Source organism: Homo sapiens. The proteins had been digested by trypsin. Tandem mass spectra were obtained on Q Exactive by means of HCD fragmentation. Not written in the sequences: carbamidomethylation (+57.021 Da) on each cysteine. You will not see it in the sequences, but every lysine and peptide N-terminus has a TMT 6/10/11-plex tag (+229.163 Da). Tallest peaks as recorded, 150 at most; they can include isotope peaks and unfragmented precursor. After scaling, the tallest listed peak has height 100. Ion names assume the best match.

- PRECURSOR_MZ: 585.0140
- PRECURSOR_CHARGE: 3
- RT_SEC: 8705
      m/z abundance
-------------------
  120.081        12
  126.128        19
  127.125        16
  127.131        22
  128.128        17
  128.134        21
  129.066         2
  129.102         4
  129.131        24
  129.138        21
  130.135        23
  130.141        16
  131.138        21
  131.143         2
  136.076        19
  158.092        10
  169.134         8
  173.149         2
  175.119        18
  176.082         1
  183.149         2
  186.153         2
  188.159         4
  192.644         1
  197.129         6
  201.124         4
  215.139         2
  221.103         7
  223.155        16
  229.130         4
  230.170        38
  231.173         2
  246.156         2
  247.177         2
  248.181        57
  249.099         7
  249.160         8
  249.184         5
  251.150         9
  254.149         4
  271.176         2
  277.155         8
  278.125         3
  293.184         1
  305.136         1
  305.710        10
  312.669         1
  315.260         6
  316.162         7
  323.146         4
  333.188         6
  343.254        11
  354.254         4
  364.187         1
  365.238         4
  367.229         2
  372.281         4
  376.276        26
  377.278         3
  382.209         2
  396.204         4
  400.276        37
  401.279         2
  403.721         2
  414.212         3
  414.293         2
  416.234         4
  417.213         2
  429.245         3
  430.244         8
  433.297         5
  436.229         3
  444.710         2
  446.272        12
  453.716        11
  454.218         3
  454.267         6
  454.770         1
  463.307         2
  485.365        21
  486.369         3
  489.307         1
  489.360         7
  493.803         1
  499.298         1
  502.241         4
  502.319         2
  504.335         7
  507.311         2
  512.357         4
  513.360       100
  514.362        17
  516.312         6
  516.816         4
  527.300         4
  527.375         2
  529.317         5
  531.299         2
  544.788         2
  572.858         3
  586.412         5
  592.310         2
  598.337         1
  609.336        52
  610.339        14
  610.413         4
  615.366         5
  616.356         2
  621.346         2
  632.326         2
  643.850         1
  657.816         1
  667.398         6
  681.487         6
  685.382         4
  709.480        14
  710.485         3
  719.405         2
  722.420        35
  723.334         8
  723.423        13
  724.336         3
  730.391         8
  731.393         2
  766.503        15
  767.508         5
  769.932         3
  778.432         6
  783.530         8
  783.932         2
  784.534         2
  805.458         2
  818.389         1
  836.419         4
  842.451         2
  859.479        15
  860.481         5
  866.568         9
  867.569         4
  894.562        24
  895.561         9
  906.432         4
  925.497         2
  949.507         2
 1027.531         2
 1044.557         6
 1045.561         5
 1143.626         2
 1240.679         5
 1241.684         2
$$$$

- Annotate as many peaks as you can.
  175.119,y1 +R
246.156,y2 +A
333.188,y3 +S
446.272,y4 +L
609.336,y5 +Y
722.420,y6 +I
859.479,y7 +H
430.244,y7^2+
1044.557,y9 +GQ
1143.626,y10 +V
1240.679,y11 +P
343.254,b1 +L
400.276,b2 +G
513.360,b3 +L
610.413,b4 +P
709.480,b5 +V
766.503,b6 +G
894.562,b7 +Q
516.312,b8^2+ +H
572.858,b9^2+ +I
158.092,y1-NH3
229.130,y2-NH3
316.162,y3-NH3
429.245,y4-NH3
592.310,y5-NH3
842.451,y7-NH3
1027.531,y9-NH3
507.311,b8-H2O^2+
315.260,a1
372.281,a2
485.365,a3
681.487,a5
866.568,a7
169.134,int(PV-CO)
197.129,int(PV)
201.124,int(LS)
223.155,int(HI-CO)
249.160,int(IY-CO)
251.150,int(HI)
254.149,int(PVG)
277.155,int(IY)
323.146,int(GQH)
364.187,int(YLS)
382.209,int(PVGQ)
414.212,int(HIY)
436.229,int(GQHI)
527.300,int(HIYL)
136.076,immonium Y
230.170,whole tag
126.128,tag reporter
127.125,tag reporter
127.131,tag reporter
128.128,tag reporter
128.134,tag reporter
129.131,tag reporter
129.138,tag reporter
130.135,tag reporter
130.141,tag reporter
131.138,tag reporter
131.143,tag reporter
231.173,whole tag M+1
401.279,b2 M+1
486.369,a3 M+1
514.362,b3 M+1
516.816,b8^2+ M+1
610.339,y5 M+1
710.485,b5 M+1
723.423,y6 M+1
767.508,b6 M+1
860.481,y7 M+1
867.569,a7 M+1
895.561,b7 M+1
1045.561,y9 M+1
1241.684,y11 M+1

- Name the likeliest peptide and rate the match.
  LGLPVGQHIYLSAR, secure, 99%

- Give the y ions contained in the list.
  y1, y2, y3, y4, y5, y6, y7, y9, y10 and y11.